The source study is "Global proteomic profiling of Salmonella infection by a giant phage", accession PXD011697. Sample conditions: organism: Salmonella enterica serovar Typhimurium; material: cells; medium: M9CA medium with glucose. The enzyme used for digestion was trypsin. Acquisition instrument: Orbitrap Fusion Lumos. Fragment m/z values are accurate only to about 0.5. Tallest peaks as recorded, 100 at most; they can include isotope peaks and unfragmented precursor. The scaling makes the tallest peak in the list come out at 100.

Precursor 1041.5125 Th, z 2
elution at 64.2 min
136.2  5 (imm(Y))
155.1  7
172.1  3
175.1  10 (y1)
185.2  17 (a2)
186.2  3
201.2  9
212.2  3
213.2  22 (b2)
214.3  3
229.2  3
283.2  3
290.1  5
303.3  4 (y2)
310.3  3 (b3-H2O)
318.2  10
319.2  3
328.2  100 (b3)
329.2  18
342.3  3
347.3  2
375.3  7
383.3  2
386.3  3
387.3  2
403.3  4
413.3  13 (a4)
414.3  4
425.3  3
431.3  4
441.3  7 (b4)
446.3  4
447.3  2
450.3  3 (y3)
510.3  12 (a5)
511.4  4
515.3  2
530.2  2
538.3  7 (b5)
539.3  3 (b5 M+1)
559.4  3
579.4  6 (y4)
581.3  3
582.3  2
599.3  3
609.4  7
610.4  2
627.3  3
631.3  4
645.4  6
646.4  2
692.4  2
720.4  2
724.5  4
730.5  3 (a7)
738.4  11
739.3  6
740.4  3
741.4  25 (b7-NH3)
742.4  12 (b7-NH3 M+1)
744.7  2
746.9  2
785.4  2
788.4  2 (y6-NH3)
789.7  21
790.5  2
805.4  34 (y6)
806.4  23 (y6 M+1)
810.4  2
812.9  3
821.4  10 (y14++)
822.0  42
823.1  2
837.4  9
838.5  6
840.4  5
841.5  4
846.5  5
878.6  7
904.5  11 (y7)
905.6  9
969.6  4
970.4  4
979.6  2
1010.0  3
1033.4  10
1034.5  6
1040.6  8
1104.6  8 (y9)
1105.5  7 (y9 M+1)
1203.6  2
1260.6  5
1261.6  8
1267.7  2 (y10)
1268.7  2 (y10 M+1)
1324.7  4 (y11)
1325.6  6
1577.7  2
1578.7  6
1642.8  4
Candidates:
- LVDLPGYGYAEVPEEM[+15.9949]KR (near certain, 99%)
PTMs: oxidation on M16
Chemical formula: C93H144N22O30S
Theoretical neutral mass: 2081.0139 Da
Error: -1.7 ppm
Stretches of unproven order: L1-V2, G6-Y7, A10-E11, P13-E14